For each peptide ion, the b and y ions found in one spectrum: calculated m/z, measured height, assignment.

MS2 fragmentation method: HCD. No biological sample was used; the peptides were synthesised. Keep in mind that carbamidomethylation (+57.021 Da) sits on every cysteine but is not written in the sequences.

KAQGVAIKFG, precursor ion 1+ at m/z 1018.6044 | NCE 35
200.139;0.14(b2) 328.198;0.40(b3)
351.203;0.32(y3) 385.219;0.10(b4)
464.287;0.06(y4) 484.288;0.64(b5)
535.324;0.09(y5) 555.325;1.00(b6)
634.392;0.02(y6) 668.409;0.88(b7)
691.414;0.08(y7) 796.504;0.34(b8)
819.472;0.04(y8) 943.572;0.20(b9)

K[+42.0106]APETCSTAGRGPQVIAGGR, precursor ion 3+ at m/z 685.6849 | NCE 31
242.150;0.11(b2) 569.826;0.02(y12^2)
620.349;0.03(y13^2) 663.865;0.05(y14^2)
743.881;0.11(y15^2) 794.405;0.24(y16^2)
854.484;0.01(y9) 858.926;0.08(y17^2)
907.452;1.00(y18^2) 942.971;0.07(y19^2)

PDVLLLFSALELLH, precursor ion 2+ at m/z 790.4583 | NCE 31
156.077;0.62(y1) 213.087;0.69(b2)
269.161;0.20(y2) 312.155;1.00(b3)
382.245;0.17(y3) 425.239;0.58(b4)
511.287;0.08(y4) 538.324;0.45(b5)
624.372;0.07(y5) 651.408;0.14(b6)
695.409;0.09(y6) 782.441;0.18(y7)
798.476;0.05(b7) 929.509;0.41(y8)
1042.593;0.29(y9) 1155.677;0.24(y10)
1268.761;0.13(y11)

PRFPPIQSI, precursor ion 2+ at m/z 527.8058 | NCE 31
132.102;0.23(y1) 219.134;0.47(y2)
249.645;0.25(b4^2) 254.161;0.17(b2)
298.171;0.50(b5^2) 347.193;0.05(y3)
354.713;0.07(b6^2) 401.230;0.18(b3)
418.742;0.19(b7^2) 462.259;0.05(b8^2)
498.282;0.11(b4) 557.329;0.03(y5)
595.335;0.04(b5) 654.382;0.05(y6)
708.419;1.00(b6) 801.451;0.01(y7)
836.478;0.55(b7) 923.510;0.08(b8)
957.552;0.01(y8)

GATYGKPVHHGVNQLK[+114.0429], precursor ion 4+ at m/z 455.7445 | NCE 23
129.066;0.15(b2) 187.624;0.04(y2^2)
230.114;0.07(b3) 251.653;0.02(y3^2)
261.156;0.92(y1) 374.240;0.32(y2)
440.227;0.17(b13^3) 456.240;0.59(b9^2)
476.600;0.03(y12^3) 482.913;0.28(b14^3)
530.955;0.11(y13^3) 553.281;0.10(b11^2)
564.637;0.36(y14^3) 588.316;0.06(y15^3)
602.815;0.13(b12^2) 621.839;0.04(y10^2)
659.836;0.63(b13^2) 714.397;0.04(y12^2)
723.865;1.00(b14^2)

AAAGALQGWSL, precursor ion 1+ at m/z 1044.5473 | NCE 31
219.134;0.12(y2) 271.140;0.56(b4)
342.177;1.00(b5) 405.213;0.09(y3)
455.261;0.66(b6) 583.320;0.23(b7)
590.293;0.22(y5) 640.341;0.28(b8)
703.377;0.08(y6) 826.421;0.20(b9)

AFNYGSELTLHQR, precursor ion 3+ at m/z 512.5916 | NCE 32
175.119;0.17(y1) 219.113;0.60(b2)
220.622;0.05(y3^2) 277.164;0.04(y4^2)
303.178;0.36(y2) 327.688;0.07(y5^2)
333.156;0.26(b3) 384.230;0.18(y6^2)
440.236;0.72(y3) 448.751;0.13(y7^2)
492.267;0.37(y8^2) 496.219;0.03(b4)
520.778;1.00(y9^2) 553.320;0.47(y4)
602.309;0.68(y10^2) 654.368;0.92(y5)
659.331;0.50(y11^2) 732.865;0.05(y12^2)
767.452;0.47(y6) 896.495;0.20(y7)
983.527;0.20(y8) 1040.548;0.61(y9)
1203.612;0.03(y10)

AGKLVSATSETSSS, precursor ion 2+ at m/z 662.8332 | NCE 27
106.050;0.08(y1) 129.066;0.02(b2)
193.082;0.65(y2) 257.161;0.16(b3)
280.114;0.22(y3) 370.245;0.31(b4)
381.162;0.41(y4) 469.313;1.00(b5)
472.756;0.06(b10^2) 510.204;0.09(y5)
523.280;0.20(b11^2) 556.345;0.24(b6)
566.796;0.06(b12^2) 597.236;0.17(y6)
610.312;0.12(b13^2) 627.382;0.30(b7)
698.284;0.20(y7) 728.430;0.36(b8)
769.321;0.10(y8) 815.462;0.11(b9)
856.353;0.33(y9) 944.505;0.40(b10)
955.421;0.06(y10) 1045.552;0.37(b11)
1132.584;0.29(b12)